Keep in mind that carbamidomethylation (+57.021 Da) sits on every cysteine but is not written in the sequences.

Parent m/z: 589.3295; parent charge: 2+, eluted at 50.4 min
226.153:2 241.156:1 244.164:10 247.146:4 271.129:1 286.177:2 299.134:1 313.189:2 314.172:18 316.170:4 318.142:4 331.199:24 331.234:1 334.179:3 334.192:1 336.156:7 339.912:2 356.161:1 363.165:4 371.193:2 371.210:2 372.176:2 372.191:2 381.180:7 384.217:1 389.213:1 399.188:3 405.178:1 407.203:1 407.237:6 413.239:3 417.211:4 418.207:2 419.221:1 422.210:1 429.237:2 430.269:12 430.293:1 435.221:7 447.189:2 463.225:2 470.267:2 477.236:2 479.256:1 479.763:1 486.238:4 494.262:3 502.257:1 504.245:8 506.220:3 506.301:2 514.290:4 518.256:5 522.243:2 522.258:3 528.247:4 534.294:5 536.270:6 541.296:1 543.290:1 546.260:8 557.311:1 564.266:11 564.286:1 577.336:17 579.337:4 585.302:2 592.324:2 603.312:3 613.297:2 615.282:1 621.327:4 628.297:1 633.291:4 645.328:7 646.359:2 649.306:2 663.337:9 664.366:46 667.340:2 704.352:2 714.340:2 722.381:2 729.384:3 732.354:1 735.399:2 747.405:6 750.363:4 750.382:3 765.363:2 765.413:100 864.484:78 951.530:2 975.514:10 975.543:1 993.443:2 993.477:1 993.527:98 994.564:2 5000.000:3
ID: AIEVTSFVSPK
Probability correct: 99%
Close rivals: none found
Modifications: none
Formula: C54H88N12O17
Explained intensity: 68%
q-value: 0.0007
Measured neutral mass: 1176.644 Da
Order not fixed by the main ion series: A1-I2, P10-K11
Labelled peaks:
- 226.153: y2-H2O
- 244.164: y2
- 247.146: FV internal
- 286.177: a3
- 313.189: y3-H2O
- 314.172: b3
- 331.199: y3
- 334.179: SFV internal
- 336.156: TSF internal
- 413.239: b4
- 430.269: y4
- 435.221: VTSF internal
- 514.290: b5
- 577.336: y5
- 646.359: y6-H2O
- 664.366: y6
- 747.405: y7-H2O
- 765.413: y7
- 864.484: y8
- 975.514: y9-H2O
- 993.527: y9

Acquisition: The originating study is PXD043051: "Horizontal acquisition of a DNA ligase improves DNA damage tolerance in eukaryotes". Taxonomy: Adineta vaga. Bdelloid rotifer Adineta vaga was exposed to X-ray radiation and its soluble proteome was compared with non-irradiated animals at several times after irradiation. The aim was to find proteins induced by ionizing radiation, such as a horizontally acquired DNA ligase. Sample details: material: whole animal soluble protein extract. Protein cleavage by trypsin. Note that the instrument was timsTOF Pro.